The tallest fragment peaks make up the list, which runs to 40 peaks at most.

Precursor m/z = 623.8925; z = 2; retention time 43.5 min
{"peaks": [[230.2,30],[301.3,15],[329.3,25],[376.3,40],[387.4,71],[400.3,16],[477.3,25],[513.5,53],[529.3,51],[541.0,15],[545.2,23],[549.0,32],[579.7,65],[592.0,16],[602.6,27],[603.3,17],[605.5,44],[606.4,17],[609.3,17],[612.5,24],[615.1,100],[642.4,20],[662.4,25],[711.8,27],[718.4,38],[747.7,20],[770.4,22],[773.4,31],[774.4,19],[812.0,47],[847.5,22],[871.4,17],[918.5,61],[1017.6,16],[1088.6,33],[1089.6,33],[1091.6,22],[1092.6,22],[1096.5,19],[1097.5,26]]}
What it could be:
#1 (tmt)-VAELQTK(tmt): highly likely, 95%
#2 (tmt)-VAEIQTK(tmt): less likely, 5%
These differ only by I and L, which have the same mass.
Mods: a TMT 6/10/11-plex tag on the N-terminus and a TMT 6/10/11-plex tag on K7
Formula: C50[13C]8H101N11[15N]2O16
Theoretical neutral mass: 1245.7698 Da
Share of listed intensity explained: 41%
Cleavages seen: 6 of 6
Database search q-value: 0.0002
Residues whose order the peaks leave open: none
Annotated peaks (first sequence): p-H2O^2 at 615.1, y6 at 918.5, b3 at 529.3, y3 at 605.5, y1 at 376.3, y4 at 718.4, y2 at 477.3, b1 at 329.3, y5 at 847.5, b5 at 770.4, b4 at 642.4, y3 iso1 at 606.4, b6 at 871.4, b2 at 400.3, a1 at 301.3

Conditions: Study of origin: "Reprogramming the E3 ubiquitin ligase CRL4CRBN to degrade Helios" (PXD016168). Taxon: Homo sapiens. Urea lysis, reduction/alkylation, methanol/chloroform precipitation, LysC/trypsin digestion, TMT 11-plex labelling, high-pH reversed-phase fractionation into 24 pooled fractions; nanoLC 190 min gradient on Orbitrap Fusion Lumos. Sample conditions: run type: fraction series; strain: Jurkat; material: cells; health: T-cell acute lymphoblastic leukemia cell line; time: 4 hours; tmt channels: vehicle (DMSO) x3, ALV1 1 µM, ALV2 1 µM; fraction: 1. Proteins were proteolysed with trypsin. How were the spectra acquired? On Orbitrap Fusion Lumos, using CID. MS2 resolution: low (0.5 m/z tolerance).